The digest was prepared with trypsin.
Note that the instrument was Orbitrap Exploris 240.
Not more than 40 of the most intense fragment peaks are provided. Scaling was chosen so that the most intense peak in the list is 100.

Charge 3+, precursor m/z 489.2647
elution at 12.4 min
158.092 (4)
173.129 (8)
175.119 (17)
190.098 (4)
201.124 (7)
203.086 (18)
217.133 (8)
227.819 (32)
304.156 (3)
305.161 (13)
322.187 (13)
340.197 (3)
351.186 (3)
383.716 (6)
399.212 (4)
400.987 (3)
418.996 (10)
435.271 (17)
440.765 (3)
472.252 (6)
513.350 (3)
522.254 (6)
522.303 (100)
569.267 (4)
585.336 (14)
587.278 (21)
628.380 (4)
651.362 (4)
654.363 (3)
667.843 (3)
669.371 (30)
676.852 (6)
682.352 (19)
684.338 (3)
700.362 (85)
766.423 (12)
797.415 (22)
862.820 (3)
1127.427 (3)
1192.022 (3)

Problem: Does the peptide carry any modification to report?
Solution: Modifications to report: none.

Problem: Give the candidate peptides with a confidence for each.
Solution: LSRLDDPFSLFR (prob. 0.99)

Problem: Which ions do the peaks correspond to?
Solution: 158.092 is y1-NH3, 173.129 is a2, 175.119 is y1, 201.124 is b2, 305.161 is y2-NH3, 322.187 is y2, 340.197 is b3-NH3, 383.716 is y6(2+), 399.212 is b7(2+), 435.271 is y3, 472.252 is internal SRLD, 522.303 is y4, 585.336 is b5, 651.362 is y5-H2O, 667.843 is y11-H2O(2+), 669.371 is y5, 676.852 is y11(2+), 682.352 is b6-H2O, 700.362 is b6, 766.423 is y6, 797.415 is b7

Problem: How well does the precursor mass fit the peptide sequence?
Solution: Against the calculated m/z of 489.2648, the error is -0.2 ppm.